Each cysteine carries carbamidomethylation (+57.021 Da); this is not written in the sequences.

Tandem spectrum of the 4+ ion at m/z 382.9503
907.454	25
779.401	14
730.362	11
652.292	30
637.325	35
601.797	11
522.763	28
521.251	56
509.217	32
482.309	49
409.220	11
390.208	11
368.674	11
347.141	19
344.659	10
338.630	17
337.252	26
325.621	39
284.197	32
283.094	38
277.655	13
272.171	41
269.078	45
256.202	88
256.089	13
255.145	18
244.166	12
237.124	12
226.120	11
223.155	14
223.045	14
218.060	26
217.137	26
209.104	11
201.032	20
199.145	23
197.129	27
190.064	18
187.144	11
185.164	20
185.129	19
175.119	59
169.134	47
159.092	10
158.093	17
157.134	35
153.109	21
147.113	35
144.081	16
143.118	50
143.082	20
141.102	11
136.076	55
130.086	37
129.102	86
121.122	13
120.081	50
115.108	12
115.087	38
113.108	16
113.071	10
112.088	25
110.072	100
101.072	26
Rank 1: AALASAHQCHPLPR (very strong)
Modified residues: only the fixed ones; Calculated mass: 1527.7729 Da; Precursor error: -0.5 ppm; Bonds covered: 9 of 13; Protein: Uridine-cytidine kinase-like 1 (UCKL1, Q9NWZ5); Location: 309-322; Organism: Homo sapiens; Precursor neutral mass: 1527.772 Da
Interpreted peaks:
| m/z | ion |
|---|---|
| 101.07 | immonium Q |
| 110.07 | immonium H |
| 112.09 | immonium R-17 |
| 115.09 | a2 |
| 143.08 | b2 |
| 158.09 | y1-17 |
| 175.12 | y1 |
| 255.15 | y2-17 |
| 272.17 | y2 |
| 390.21 | y6(2+) |
| 482.31 | y4 |
| 522.76 | y8(2+) |
| 601.80 | y10(2+) |
| 637.33 | y11(2+) |
| 779.40 | y6 |
| 907.45 | y7 |

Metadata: Taxon: Homo sapiens. Conditions of this sample: material: liver tissue; method: LC-MS/MS, Q Exactive HF. Digestion protease: trypsin. Frag. method: HCD.